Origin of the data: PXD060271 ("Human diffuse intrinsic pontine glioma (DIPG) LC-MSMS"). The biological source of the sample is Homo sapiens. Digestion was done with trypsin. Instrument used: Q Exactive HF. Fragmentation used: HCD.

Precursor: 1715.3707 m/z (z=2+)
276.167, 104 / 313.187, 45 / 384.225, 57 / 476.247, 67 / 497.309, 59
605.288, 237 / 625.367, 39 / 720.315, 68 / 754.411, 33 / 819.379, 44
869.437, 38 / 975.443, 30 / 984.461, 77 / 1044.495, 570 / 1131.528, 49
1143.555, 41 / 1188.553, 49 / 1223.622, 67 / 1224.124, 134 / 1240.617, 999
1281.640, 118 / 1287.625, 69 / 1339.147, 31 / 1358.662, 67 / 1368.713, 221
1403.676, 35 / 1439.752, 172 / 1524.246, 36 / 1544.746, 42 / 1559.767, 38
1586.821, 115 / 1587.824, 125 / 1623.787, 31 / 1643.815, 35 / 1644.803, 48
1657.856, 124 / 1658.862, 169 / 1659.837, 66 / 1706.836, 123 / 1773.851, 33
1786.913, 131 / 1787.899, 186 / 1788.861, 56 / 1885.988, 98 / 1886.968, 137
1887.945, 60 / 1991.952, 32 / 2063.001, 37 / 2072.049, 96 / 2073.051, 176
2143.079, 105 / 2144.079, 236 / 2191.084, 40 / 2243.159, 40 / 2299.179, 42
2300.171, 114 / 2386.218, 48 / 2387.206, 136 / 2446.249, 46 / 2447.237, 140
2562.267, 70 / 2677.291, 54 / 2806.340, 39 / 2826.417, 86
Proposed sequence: LAQALQEDDFGVAWVEAFAKPVPQVDEAETR [90%]
PTMs: none | Error: +11.1 ppm | Explained intensity: 76% | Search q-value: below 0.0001 | From protein: Something about silencing protein 10 (UTP3, Q9NQZ2) | Residues: 172-202 | Residues whose order the peaks leave open: L1-Q3, P23-Q24, A28-E29, T30-R31
Fragment matches: y2 at 276.167 | b3 at 313.187 | b4 at 384.225 | y4 at 476.247 | b5 at 497.309 | y5 at 605.288 | b6 at 625.367 | y6 at 720.315 | b7 at 754.411 | y7 at 819.379 | b8 at 869.437 | b9 at 984.461 | y9 at 1044.495 | b10 at 1131.528 | y10 at 1143.555 | b11 at 1188.553 | y22 2+ at 1223.622 | y22 2+ 13C at 1224.124 | y11 at 1240.617 | b12 at 1287.625 | b13 at 1358.662 | y12 at 1368.713 | y13 at 1439.752 | b14 at 1544.746 | y14 at 1586.821 | y14 13C at 1587.824 | b15 at 1643.815 | y15 at 1657.856 | y15 13C at 1658.862 | precursor-NH3 2+ at 1706.836 | y16 at 1786.913 | y17 at 1885.988 | y18 at 2072.049 | y18 13C at 2073.051 | y19 at 2143.079 | y19 13C at 2144.079 | y21 at 2299.179 | y21 13C at 2300.171 | b22 at 2386.218 | y22 at 2446.249